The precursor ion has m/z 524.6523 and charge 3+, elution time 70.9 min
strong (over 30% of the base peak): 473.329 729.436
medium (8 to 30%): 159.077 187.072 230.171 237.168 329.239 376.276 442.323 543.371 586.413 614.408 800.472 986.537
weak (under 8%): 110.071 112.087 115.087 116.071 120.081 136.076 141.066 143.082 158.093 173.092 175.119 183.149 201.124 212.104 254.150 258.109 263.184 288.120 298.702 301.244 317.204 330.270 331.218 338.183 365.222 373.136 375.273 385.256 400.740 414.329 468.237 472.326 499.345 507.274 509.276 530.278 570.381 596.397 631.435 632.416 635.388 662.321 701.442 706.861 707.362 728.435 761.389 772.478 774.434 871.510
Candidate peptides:
- (+229.16)-VLTAN(+0.98)AADLPK(+229.16) [secure, 99%]
Modifications: a TMT 6/10/11-plex tag on the N-terminus, deamidation on N5 and a TMT 6/10/11-plex tag on K11; Formula: C65[13C]8H124N14[15N]2O21; Calculated monoisotopic mass: 1570.9336 Da; Mass error: +0.9 ppm; Share of listed intensity explained: 82%; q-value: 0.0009; Precursor neutral mass: 1570.935 Da
Explained peaks: 115.087 is AA-CO internal, 143.082 is AA internal, 159.077 is AN(+0.98)-CO internal, 173.092 is TA internal, 187.072 is AN(+0.98) internal, 230.171 is tag ion, 237.168 is y2++, 258.109 is AN(+0.98)A internal, 288.120 is TAN(+0.98) internal, 301.244 is a1, 329.239 is b1, 373.136 is N(+0.98)AAD internal, 376.276 is y1, 414.329 is a2, 442.323 is b2, 473.329 is y2, 543.371 is b3, 586.413 is y3, 596.397 is b4-H2O, 614.408 is b4, 701.442 is y4, 729.436 is b5, 772.478 is y5, 800.472 is b6, 871.510 is b7, 986.537 is b8

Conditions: Sampled organism(s): Synechococcus elongatus PCC 7942 = FACHB-805. Recorded for this sample: strain: PCC 7942; time: dawn; extract: soluble supernatant fraction. Digestion was done with trypsin. Fragmentation was carried out by HCD, with Orbitrap Fusion Lumos as the instrument.